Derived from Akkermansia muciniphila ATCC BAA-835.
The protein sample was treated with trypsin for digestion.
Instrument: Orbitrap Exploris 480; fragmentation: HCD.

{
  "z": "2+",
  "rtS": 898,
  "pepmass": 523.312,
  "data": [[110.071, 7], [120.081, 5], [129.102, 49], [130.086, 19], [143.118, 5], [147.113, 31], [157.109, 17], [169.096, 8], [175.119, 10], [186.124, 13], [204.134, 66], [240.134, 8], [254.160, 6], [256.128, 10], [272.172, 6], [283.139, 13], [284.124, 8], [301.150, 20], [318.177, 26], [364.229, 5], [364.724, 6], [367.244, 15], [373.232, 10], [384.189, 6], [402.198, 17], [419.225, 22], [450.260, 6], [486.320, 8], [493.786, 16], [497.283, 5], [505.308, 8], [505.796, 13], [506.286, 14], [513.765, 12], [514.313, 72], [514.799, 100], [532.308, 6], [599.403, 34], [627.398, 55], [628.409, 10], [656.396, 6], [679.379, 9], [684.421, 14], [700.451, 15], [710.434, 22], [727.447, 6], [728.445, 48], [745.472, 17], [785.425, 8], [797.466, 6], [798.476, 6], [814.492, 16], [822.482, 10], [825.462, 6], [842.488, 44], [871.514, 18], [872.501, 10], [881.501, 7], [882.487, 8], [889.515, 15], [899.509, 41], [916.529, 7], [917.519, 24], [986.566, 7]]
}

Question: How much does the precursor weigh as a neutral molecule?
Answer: Using (m/z − 1.00728) × 2, the mass is 1044.609 Da.

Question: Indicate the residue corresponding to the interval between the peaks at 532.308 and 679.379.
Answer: The distance between the peaks is 147.071, which fits the residue mass of phenylalanine (F), 147.068.

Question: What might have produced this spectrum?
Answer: RPIFITNGK
Probability correct: 99%
Other possibilities: none found

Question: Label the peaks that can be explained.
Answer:
imm(F)	120.081
y1-H2O	129.102
y1-NH3	130.086
y1	147.113
y2-H2O	186.124
y2	204.134
b2	254.160
y3-NH3	301.150
y3	318.177
b6^2+	364.724
b3	367.244
y4-NH3	402.198
y4	419.225
b8^2+	450.260
a4	486.320
b4-NH3	497.283
b4	514.313
precursor-NH3^2+	514.799
y5	532.308
a5	599.403
b5	627.398
y6	679.379
a6	700.451
b6-H2O	710.434
b6	728.445
a7	814.492
b7-NH3	825.462
b7	842.488
a8	871.514
b8-H2O	881.501
b8-NH3	882.487
y8	889.515
b8	899.509

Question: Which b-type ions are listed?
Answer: b2, b3, b4, b5, b6, b7 and b8.

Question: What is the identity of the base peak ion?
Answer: The ion observed at m/z 514.799 is precursor-NH3^2+. It represents the whole peptide after loss of ammonia.

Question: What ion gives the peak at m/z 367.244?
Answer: m/z 367.244 represents b3, namely the first 3 residues (RPI), charge 1+.

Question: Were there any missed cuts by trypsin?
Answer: There are none.